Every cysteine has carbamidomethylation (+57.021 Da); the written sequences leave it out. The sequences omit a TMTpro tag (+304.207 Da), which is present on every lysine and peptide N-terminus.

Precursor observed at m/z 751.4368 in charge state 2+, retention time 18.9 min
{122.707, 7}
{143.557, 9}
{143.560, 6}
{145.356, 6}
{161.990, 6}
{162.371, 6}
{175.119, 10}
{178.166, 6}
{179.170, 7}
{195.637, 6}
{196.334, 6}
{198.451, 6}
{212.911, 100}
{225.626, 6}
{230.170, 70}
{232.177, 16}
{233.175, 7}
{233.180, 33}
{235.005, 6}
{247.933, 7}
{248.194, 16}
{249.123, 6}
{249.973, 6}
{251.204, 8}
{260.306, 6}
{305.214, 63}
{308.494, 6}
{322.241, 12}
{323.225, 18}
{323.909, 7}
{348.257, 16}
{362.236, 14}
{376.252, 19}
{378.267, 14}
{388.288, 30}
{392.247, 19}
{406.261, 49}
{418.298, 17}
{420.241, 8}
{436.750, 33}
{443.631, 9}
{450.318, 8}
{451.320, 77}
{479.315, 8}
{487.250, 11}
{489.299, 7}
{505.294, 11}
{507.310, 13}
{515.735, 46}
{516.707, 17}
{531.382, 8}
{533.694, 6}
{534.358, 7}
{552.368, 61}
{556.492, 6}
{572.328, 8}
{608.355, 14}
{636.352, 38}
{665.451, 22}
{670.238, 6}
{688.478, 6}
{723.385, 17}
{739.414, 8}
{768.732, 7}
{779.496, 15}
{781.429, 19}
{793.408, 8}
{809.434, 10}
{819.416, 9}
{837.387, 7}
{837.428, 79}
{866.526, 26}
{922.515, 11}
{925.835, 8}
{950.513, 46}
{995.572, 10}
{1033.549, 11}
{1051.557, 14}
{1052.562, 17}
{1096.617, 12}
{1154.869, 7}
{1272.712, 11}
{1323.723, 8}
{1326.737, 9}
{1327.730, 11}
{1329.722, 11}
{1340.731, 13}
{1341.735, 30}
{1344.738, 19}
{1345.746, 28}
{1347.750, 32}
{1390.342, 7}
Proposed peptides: {"TTESNITK": "confident, 99%"}
Elemental formula: C52[13C]14H114N12[15N]4O22 | Calculated monoisotopic mass: 1500.8645 Da | Precursor mass error: -3.6 ppm | Explained intensity: 41% | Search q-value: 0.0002 | Source protein: RING-type E3 ubiquitin transferase (Dzip3, D4A1V8) | Location: 242-249 | Measured neutral mass: 1500.859 Da | Order not shown by the fragments: none
Ion assignments:
ion	m/z
cleaved tag	305.214
a1	378.267
b1	406.261
y1	451.320
a2	479.315
b2-H2O	489.299
b2	507.310
y2-H2O	534.358
y2	552.368
a3	608.355
b3	636.352
y3	665.451
b4	723.385
y4	779.496
a5	809.434
b5-H2O	819.416
b5	837.428
y5	866.526
a6	922.515
b6	950.513
y6	995.572
b7-H2O	1033.549
b7	1051.557
b7 isotope	1052.562
y7	1096.617

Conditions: Organism of origin: Rattus norvegicus. Conditions of this sample: material: whole brain. Cleaved with trypsin. Mass spectrometer: Orbitrap Fusion. Fragmentation method: HCD.